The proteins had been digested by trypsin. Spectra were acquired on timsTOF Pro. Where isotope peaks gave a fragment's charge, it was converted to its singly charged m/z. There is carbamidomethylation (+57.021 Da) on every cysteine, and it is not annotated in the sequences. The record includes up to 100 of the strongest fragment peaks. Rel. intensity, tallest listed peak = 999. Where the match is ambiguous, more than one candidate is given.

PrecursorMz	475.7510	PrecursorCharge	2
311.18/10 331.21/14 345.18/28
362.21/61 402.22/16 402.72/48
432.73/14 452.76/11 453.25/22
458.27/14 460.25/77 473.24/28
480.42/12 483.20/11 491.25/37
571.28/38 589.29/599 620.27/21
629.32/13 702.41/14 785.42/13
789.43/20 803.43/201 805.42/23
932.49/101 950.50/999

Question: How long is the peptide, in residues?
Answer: The peptide is 7 residues long.

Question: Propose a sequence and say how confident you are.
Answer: FK[+86.0368]EEGVR
Estimated confidence: 90%

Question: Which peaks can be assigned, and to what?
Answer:
331.21 y(3)
345.18 b(2)-NH3
362.21 b(2)
402.22 y(6)++
460.25 y(4)
473.24 b(3)-H2O
491.25 b(3)
571.28 y(5)-H2O
589.29 y(5)
785.42 y(6)-H2O
803.43 y(6)
950.50 prec

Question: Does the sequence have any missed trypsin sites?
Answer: Zero.

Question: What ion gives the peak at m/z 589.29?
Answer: m/z 589.29 is assigned as y(5), that is, the last 5 residues (EEGVR), charge 1+.

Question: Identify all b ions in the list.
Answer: b2 and b3.